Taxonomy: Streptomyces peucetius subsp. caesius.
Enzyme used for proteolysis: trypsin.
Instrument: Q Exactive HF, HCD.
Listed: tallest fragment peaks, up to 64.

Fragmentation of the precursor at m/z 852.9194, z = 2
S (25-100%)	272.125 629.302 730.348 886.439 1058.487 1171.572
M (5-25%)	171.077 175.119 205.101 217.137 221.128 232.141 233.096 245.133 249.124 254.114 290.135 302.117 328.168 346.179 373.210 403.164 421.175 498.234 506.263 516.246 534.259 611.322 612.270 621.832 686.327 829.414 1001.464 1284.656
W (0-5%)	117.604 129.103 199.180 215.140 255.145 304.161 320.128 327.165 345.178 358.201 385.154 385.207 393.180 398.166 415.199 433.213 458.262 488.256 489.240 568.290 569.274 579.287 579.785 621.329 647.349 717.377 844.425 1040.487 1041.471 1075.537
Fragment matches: y1 175.119; y2 232.141; y6 629.302; y7 730.348; y8 829.414; y9 886.439; y10 1001.464; y11 1058.487; y12 1171.572; y13 1284.656; b3 290.135; b4 421.175; b5 534.259; b6 647.349; y6-NH3 612.270; b2-H2O 171.077; b3-H2O 272.125; b4-H2O 403.164; b5-H2O 516.246; a4 393.180; a5 506.263; internal TM-CO 205.101; internal ML-CO 217.137; internal TM 233.096; internal ML 245.133; internal STM-H2O 302.117; internal STM 320.128; internal TML-H2O 328.168; internal TML 346.179; internal PGNE 398.166; internal STML 433.213
Interpretation: TSTMLIGDGVTPGNEGR (near certain)
Precursor mass error: +5.5 ppm | Backbone bonds with an ion: 11 of 16 | Protein's organism: Streptomyces peucetius | Measured neutral mass: 1703.824 Da | Stretches of unproven order: T1-T3, P12-E15